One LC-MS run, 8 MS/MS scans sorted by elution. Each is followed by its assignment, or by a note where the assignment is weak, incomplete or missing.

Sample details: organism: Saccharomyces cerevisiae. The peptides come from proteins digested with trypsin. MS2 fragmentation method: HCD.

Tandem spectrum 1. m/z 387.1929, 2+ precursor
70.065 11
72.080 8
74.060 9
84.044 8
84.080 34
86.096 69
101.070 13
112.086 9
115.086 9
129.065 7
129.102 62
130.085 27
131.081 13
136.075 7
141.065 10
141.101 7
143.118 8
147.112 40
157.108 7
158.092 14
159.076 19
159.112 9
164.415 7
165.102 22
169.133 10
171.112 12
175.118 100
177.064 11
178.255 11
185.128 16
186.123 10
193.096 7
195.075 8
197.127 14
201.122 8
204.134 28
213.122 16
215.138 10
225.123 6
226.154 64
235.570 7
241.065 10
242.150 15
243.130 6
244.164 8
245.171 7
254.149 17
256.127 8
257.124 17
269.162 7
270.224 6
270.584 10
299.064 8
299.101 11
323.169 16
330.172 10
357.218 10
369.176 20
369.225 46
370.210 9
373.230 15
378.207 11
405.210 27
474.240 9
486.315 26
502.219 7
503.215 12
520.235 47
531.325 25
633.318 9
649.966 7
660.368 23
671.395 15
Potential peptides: {"GT[-18.0106]LDSNGK": "75%", "GTLD[-18.0106]SNGK": "5%"}
The site of the modification is ambiguous.
Peak labels, taking the likeliest candidate: 147.112 = y1 | 204.134 = y2 | 405.210 = y4 | 520.235 = y5 | 633.318 = y6 | 141.065 = b2 | 254.149 = b3 | 369.176 = b4 | 129.102 = y1-H2O | 130.085 = y1-NH3 | 186.123 = y2-H2O | 502.219 = y5-H2O | 226.154 = a3 | 84.080 = Imm-K-NH3 | 86.096 = Imm-L/I

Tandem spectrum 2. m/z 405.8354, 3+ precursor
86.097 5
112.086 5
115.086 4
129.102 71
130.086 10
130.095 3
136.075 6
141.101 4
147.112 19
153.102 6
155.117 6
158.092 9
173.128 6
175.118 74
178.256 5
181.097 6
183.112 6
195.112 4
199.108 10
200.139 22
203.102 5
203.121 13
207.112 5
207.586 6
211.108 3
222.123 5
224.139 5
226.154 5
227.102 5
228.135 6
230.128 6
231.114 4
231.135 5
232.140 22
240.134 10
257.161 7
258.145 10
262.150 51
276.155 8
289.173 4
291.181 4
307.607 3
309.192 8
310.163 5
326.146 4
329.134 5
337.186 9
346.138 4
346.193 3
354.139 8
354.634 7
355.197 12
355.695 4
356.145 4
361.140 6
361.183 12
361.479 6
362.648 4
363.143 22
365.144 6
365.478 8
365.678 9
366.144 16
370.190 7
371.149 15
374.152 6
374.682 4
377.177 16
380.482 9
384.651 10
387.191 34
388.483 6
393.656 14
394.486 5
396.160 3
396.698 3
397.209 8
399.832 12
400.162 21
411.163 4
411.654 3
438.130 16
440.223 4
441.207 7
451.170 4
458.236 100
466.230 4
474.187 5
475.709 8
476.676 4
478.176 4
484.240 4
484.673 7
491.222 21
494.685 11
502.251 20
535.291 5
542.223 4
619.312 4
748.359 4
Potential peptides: {"NLSDEKNDSR with a calcium ion in place of two protons (+37.947 Da) (unlocalised)": "90%"}
Peak labels: 175.118 = y1 | 262.150 = y2 | 377.177 = y3 | 491.222 = y4 | 619.312 = y5 | 310.163 = y5²⁺ | 748.359 = y6 | 374.682 = y6²⁺ | 451.170 = y7²⁺ | 494.685 = y8²⁺ | 228.135 = b2 | 363.143 = b6²⁺ | 158.092 = y1-NH3 | 474.187 = y4-NH3 | 365.678 = y6-H2O²⁺ | 542.223 = y9-H2O²⁺ | 211.108 = b2-NH3 | 354.139 = b6-H2O²⁺ | 354.634 = b6-NH3²⁺ | 411.163 = b7-H2O²⁺ | 411.654 = b7-NH3²⁺ | 200.139 = a2 | 399.832 = prec-H2O³⁺ | 400.162 = prec-NH3³⁺ | 86.097 = Imm-L/I | 112.086 = Imm-R-NH3

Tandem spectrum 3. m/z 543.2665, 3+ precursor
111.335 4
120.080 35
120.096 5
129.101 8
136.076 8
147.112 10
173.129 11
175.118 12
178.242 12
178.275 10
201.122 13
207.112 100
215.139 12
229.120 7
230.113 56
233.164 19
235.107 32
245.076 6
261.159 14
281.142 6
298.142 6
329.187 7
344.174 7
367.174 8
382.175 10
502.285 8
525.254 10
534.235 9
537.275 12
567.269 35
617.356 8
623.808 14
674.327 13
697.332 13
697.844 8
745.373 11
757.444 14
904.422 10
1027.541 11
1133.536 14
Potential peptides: {"SFFLSSDVAHAVHPN": "99%"}
Peak labels: 230.113 = y2 | 367.174 = y3 | 537.275 = y5 | 674.327 = y6 | 745.373 = y7 | 1133.536 = y11 | 567.269 = y11²⁺ | 623.808 = y12²⁺ | 235.107 = b2 | 382.175 = b3 | 207.112 = a2 | 173.129 = int LS-CO | 201.122 = int LS | 233.164 = int FL-CO | 261.159 = int FL | 120.080 = Imm-F

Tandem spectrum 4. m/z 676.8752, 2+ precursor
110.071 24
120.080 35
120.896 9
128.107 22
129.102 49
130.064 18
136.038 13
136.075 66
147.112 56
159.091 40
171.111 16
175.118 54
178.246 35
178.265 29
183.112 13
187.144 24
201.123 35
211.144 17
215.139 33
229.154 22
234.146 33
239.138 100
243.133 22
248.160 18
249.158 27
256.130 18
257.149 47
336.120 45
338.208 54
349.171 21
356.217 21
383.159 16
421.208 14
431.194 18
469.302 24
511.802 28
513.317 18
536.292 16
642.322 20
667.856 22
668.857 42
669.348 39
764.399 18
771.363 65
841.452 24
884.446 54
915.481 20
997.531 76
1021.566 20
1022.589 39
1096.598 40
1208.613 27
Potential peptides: {"[+42.0106]-ITVLIEGHVDSK": "80%"}
Peak labels: 147.112 = y1 | 234.146 = y2 | 349.171 = y3 | 642.322 = y6 | 771.363 = y7 | 884.446 = y8 | 997.531 = y9 | 1096.598 = y10 | 257.149 = b2 | 356.217 = b3 | 469.302 = b4 | 129.102 = y1-H2O | 239.138 = b2-H2O | 338.208 = b3-H2O | 128.107 = a1 | 229.154 = a2 | 183.112 = int TV-H2O | 201.123 = int TV | 215.139 = int IE-CO | 243.133 = int IE | 110.071 = Imm-H

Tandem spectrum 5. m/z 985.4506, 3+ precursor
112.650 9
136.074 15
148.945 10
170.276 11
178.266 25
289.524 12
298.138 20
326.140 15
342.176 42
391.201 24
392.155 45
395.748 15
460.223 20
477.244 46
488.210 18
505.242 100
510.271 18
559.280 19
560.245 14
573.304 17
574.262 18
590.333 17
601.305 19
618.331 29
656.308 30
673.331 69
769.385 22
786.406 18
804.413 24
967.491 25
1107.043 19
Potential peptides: {"SFAQAISKAAVDC[+71.0371]EC[+71.0371]EFQN[+0.9840]LEHNEK": "40%", "SFAQAISKAAVDC[+71.0371]EC[+71.0371]EFQNLEHNEK at M+1": "10%"}
Either deamidation, or the instrument picked a heavier isotope.
Peak labels, taking the likeliest candidate: 656.308 = y5 | 769.385 = y6 | 505.242 = b5 | 618.331 = b6 | 488.210 = b5-NH3 | 601.305 = b6-NH3 | 673.331 = b13-H2O²⁺ | 477.244 = a5 | 590.333 = a6

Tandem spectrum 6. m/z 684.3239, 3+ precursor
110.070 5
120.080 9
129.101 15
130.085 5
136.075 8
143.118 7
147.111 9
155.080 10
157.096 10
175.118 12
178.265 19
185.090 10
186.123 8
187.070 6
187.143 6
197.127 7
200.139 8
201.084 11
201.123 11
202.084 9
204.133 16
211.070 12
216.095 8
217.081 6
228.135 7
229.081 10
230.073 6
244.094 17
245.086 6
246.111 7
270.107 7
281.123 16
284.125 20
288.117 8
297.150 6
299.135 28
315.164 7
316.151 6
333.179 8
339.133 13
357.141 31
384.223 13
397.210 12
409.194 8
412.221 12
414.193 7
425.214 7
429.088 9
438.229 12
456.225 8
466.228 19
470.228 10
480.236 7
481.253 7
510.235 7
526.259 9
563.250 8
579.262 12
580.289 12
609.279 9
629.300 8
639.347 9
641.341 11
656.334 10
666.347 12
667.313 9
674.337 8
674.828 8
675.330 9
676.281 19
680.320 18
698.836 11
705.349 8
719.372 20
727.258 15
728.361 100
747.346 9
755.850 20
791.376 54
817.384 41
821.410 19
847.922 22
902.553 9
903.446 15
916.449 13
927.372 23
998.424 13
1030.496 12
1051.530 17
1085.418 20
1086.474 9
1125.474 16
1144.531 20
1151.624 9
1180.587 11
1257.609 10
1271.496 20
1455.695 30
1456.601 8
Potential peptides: {"[+42.0106]-ADQLANDTENSLKEFEGK": "55%", "[+42.0106]-ADQLANDTENSIKEFEGK": "30%"}
I/L variants: identical fragment masses.
Peak labels, taking the likeliest candidate: 147.111 = y1 | 204.133 = y2 | 333.179 = y3 | 480.236 = y4 | 609.279 = y5 | 1051.530 = y9 | 1180.587 = y10 | 698.836 = y12²⁺ | 755.850 = y13²⁺ | 791.376 = y14²⁺ | 847.922 = y15²⁺ | 229.081 = b2 | 357.141 = b3 | 470.228 = b4 | 129.101 = y1-H2O | 130.085 = y1-NH3 | 186.123 = y2-H2O | 315.164 = y3-H2O | 316.151 = y3-NH3 | 719.372 = y6-H2O | 747.346 = y13-NH3²⁺ | 903.446 = y16-NH3²⁺ | 211.070 = b2-H2O | 339.133 = b3-H2O | 201.084 = a2 | 120.080 = Imm-F

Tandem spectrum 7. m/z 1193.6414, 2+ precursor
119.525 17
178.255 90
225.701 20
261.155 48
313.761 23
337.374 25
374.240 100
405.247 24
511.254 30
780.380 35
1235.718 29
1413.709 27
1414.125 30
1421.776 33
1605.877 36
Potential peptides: {"ILQNEHTKTVLSQIFNEKDK at M+1": "60%"}
Peak labels: 780.380 = y6 | 1421.776 = y12 | 1605.877 = b14

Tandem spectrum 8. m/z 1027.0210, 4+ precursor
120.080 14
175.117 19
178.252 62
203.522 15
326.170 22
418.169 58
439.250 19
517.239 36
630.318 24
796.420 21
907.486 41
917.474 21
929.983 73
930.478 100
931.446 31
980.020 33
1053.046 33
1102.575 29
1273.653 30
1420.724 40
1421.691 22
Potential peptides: {"[+42.0106]-FNNVLLTADKFASAGYM[+15.9949]VFVPDILFGDAISSDKPIDR": "40%"}
Peak labels: 175.117 = y1 | 917.474 = y8 | 1273.653 = y12 | 1420.724 = y13 | 929.983 = y17²⁺ | 1053.046 = y19²⁺ | 1102.575 = y20²⁺ | 418.169 = b3 | 517.239 = b4 | 630.318 = b5 | 796.420 = b15²⁺ | 326.170 = int PDI | 120.080 = Imm-F | 930.478 = y17²⁺ isotope